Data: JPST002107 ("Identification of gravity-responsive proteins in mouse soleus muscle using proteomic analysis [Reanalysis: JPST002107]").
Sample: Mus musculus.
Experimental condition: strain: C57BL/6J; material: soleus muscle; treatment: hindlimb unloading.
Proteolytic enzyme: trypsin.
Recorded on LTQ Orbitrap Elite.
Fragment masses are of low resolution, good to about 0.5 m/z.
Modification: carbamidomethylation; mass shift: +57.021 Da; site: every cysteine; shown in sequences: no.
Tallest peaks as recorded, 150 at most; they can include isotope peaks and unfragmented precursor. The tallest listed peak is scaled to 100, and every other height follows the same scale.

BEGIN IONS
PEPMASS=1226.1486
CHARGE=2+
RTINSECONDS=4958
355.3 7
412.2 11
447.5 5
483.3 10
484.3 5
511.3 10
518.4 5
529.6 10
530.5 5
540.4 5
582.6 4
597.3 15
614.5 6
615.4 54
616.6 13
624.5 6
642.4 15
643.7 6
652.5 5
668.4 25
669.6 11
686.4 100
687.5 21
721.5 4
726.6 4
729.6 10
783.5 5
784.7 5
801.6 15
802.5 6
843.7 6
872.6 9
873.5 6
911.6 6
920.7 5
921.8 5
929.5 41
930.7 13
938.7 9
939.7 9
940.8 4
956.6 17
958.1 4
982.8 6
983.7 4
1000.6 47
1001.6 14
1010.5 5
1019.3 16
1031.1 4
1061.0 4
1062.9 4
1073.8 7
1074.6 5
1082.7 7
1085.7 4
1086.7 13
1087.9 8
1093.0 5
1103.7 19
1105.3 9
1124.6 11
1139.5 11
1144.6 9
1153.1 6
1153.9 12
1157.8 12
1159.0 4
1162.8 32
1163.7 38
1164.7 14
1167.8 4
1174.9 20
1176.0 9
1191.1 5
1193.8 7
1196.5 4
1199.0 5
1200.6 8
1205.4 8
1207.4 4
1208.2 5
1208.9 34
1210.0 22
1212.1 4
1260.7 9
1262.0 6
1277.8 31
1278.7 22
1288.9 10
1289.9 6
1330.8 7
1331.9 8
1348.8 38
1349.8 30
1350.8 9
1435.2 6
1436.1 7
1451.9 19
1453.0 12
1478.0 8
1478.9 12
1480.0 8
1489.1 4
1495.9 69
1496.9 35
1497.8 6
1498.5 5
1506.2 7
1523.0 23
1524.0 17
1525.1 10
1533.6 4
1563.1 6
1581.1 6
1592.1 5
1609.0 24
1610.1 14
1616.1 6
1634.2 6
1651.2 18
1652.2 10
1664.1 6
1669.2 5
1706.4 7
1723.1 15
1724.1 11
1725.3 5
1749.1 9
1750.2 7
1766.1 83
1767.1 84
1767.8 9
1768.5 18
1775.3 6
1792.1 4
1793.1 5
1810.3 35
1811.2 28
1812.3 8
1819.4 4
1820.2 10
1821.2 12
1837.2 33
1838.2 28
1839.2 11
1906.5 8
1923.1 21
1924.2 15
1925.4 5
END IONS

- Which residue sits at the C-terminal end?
  Lysine, i.e. K.

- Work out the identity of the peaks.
  447.5	y4
518.4	y5 +A
615.4	y6 +P
686.4	y7 +A
801.6	y8 +D
872.6	y9 +A
929.5	y10 +G
1000.6	y11 +A
1163.7	y12 +Y
1277.8	y13 +N
1348.8	y14 +A
1495.9	y15 +F
1609.0	y16 +L
1723.1	y17 +N
1810.3	y18 +S
1923.1	y19 +L
1139.5	y22 2+ +LKL
529.6	b5
642.4	b6 +L
729.6	b7 +S
843.7	b8 +N
956.6	b9 +L
1103.7	b10 +F
1174.9	b11 +A
1288.9	b12 +N
1451.9	b13 +Y
1523.0	b14 +A
1651.2	b16 +GA
1766.1	b17 +D
1837.2	b18 +A
783.5	y8-H2O
911.6	y10-H2O
1260.7	y13-NH3
1330.8	y14-H2O
1331.9	y14-NH3
1478.0	y15-H2O
1478.9	y15-NH3
1792.1	y18-H2O
511.3	b5-H2O
624.5	b6-H2O
938.7	b9-H2O
939.7	b9-NH3
1085.7	b10-H2O
1086.7	b10-NH3
1157.8	b11-NH3
1563.1	b15-NH3
1749.1	b17-NH3
616.6	y6 M+1
687.5	y7 M+1
802.5	y8 M+1
873.5	y9 M+1
940.8	b9-NH3 M+1
1001.6	y11 M+1
1159.0	b11-NH3 M+1
1164.7	y12 M+1
1176.0	b11 M+1
1278.7	y13 M+1
1289.9	b12 M+1
1349.8	y14 M+1
1453.0	b13 M+1
1480.0	y15-NH3 M+1
1496.9	y15 M+1
1524.0	b14 M+1
1610.1	y16 M+1
1652.2	b16 M+1
1724.1	y17 M+1
1750.2	b17-NH3 M+1
1767.1	b17 M+1
1811.2	y18 M+1
1838.2	b18 M+1
1924.2	y19 M+1

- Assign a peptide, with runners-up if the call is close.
  SSLKLLSNLFANYAGADAPADKGK (99%)